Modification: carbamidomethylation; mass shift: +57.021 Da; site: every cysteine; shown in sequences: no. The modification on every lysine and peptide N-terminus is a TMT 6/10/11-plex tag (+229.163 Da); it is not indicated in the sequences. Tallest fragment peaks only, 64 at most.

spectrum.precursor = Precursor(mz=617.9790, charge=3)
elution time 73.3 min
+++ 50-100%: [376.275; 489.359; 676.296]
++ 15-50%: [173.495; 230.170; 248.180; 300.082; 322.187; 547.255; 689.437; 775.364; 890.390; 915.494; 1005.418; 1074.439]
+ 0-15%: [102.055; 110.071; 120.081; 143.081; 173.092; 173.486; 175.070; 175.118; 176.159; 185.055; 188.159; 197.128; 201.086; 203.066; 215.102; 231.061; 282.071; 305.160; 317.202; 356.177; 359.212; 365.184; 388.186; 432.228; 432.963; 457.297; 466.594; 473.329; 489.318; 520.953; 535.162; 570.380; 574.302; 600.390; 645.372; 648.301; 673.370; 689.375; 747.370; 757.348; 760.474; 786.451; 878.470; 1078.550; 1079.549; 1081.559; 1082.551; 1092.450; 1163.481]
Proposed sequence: SDDEVDDSAAELK, 99%
Molecular formula: C71[13C]8H128N16[15N]2O32
Error: +0.0 ppm
Backbone bonds with an ion: 11 of 12
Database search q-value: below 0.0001
Measured neutral mass: 1850.915 Da
Residues the ladder does not order: A10-E11
Marked peaks:
m/z 676.30: b4
m/z 376.28: y1
m/z 489.36: y2
m/z 775.36: b5
m/z 689.44: y4
m/z 547.26: b3
m/z 230.17: intact tag
m/z 890.39: b6
m/z 1005.42: b7
m/z 1074.44: b8-H2O
m/z 215.10: internal VD
m/z 747.37: a5
m/z 600.39: y3-H2O
m/z 231.06: internal DD
m/z 201.09: internal AE
m/z 185.06: internal DS-H2O
m/z 648.30: a4
m/z 1092.45: b8
m/z 432.23: b2
m/z 173.09: internal AE-CO
m/z 760.47: y5
m/z 1163.48: b9
m/z 203.07: internal DS
m/z 102.06: imm(E)
m/z 757.35: b5-H2O
m/z 317.20: b1
m/z 143.08: internal AA
m/z 175.07: internal DS-CO

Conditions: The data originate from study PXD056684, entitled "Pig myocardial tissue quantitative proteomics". The sample analysed here came from Sus scrofa domesticus. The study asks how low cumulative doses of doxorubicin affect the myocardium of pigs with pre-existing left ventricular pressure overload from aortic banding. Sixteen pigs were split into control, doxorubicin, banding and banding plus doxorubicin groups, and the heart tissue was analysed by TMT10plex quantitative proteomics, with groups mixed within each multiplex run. Conditions of this sample: strain: Large White; material: myocardial tissue. The digesting enzyme was trypsin. Measured on Orbitrap Fusion (HCD).